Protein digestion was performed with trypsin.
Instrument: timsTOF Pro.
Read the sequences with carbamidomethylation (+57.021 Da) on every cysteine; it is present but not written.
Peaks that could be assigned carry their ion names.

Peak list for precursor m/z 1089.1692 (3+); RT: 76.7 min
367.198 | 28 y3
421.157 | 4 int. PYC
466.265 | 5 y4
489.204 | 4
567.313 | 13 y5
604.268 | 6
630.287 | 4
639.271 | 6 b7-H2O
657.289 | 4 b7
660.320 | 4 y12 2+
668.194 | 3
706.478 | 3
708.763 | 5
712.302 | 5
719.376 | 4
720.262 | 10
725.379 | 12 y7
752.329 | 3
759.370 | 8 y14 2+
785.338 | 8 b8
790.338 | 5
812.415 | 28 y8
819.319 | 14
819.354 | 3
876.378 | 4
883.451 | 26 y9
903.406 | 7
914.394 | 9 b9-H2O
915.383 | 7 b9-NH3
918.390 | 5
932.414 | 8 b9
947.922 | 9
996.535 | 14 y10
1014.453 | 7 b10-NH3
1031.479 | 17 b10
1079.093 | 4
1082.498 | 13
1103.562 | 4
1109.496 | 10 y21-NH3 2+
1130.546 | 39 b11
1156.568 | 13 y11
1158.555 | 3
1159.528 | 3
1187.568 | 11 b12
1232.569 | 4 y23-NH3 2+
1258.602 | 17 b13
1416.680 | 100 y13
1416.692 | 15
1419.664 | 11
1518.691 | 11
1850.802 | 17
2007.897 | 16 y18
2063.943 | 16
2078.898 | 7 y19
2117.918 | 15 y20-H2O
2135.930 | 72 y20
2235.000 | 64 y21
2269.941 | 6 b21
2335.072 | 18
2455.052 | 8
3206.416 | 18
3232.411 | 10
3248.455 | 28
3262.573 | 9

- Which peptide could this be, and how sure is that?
  - QLDAGGDQFVVGANM(+15.99)NDTPYCLASSATVGYK, very high

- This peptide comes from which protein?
  Fish-egg lectin isoform X1 (fel, A0ABM3F1X3, Salmo salar), residues 101 to 131.

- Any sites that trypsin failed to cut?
  Missed cleavages: none.